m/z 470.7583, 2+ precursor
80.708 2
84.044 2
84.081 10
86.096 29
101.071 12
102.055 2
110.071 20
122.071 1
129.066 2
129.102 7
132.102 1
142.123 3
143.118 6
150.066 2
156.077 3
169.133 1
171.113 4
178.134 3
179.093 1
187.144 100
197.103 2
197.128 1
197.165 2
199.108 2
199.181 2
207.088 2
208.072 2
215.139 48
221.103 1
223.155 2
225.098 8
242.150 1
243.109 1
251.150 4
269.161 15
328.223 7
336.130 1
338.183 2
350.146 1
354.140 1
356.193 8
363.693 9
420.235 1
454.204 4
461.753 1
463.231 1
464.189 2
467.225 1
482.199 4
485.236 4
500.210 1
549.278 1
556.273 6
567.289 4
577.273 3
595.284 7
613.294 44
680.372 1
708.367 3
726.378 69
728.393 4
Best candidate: TLLGAESHL
P(correct): 99%
Chemical formula: C41H69N11O14 | Calculated mass: 939.5025 Da | Error: -0.5 ppm | Explained intensity: 86% | Protein: Centromere protein U (CENPU, Q71F23) | Order not fixed by the main ion series: none
Assigned peaks: {"y1": 132.10, "y2": 269.16, "y3": 356.19, "y4": 485.24, "y5": 556.27, "y6": 613.29, "y7": 726.38, "y7^2+": 363.69, "y8^2+": 420.24, "b2": 215.14, "b3": 328.22, "y2-H2O": 251.15, "y3-H2O": 338.18, "y4-H2O": 467.23, "y6-H2O": 595.28, "y7-H2O": 708.37, "b2-H2O": 197.13, "a2": 187.14, "prec-H2O^2+": 461.75, "GA-CO internal": 101.07, "GA internal": 129.07, "LG-CO internal": 143.12, "LG internal": 171.11, "SH-CO internal": 197.10, "SH-H2O internal": 207.09, "SH internal": 225.10, "LGA internal": 242.15, "ESH-H2O internal": 336.13, "ESH internal": 354.14, "imm. E-H2O": 84.04, "imm. L/I": 86.10, "imm. E": 102.06, "imm. H": 110.07}

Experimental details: Biological source: Homo sapiens. Experimental condition: run type: fraction series; strain: SK-N-MC expressing HLA-A*02:01; material: cells; health: Ewing sarcoma; treatment: interferon gamma; dose: 100 IU/mL; time: 24 h; extract: HLA class I peptides (bb7.2 immunoprecipitation); fraction: 10. Keep in mind that nobody digested this sample with a protease before measuring it. Setup: Orbitrap Fusion, HCD.